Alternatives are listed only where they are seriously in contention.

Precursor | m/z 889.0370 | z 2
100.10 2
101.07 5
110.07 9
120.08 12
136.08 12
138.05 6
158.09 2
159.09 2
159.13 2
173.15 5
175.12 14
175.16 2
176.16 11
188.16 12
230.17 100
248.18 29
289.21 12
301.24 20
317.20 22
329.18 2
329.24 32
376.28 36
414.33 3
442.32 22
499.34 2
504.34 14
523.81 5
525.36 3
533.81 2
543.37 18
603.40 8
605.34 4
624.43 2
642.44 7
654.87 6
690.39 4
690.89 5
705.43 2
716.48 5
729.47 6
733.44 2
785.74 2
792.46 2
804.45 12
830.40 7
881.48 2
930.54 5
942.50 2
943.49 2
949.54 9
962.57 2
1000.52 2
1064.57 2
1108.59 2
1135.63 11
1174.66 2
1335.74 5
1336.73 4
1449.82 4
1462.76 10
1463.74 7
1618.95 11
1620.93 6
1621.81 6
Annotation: Imm-Q 101.07 | cleaved tag 230.17 | a1 301.24 | b1 329.24 | y1 376.28 | a2 414.33 | b2 442.32 | y2 504.34 | b3-H2O 525.36 | b3 543.37 | y3 603.40 | b4-H2O 624.43 | b4 642.44 | y4 716.48 | b5 729.47 | b8 930.54 | y9 1135.63 | b10 1174.66 | y11 1335.74
Potential peptides:
* (+229.16)-VITVSSGGMLVQK(+229.16): 99%
Mods: a TMT 6/10/11-plex tag on the N-terminus and a TMT 6/10/11-plex tag on K13
Chemical formula: C73[13C]8H143N17[15N]2O22S
Monoisotopic mass: 1776.0585 Da
Precursor mass error: +0.5 ppm
Bond coverage: 10 of 12
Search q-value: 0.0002
Neutral mass: 1776.059 Da

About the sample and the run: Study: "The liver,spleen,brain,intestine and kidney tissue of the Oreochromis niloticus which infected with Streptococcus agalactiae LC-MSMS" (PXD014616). Sample source (organism): Oreochromis niloticus niloticus. Recorded for this sample: fraction: 10. enzyme=trypsin. The mass spectrometer used was Q Exactive, with HCD as the fragmentation method.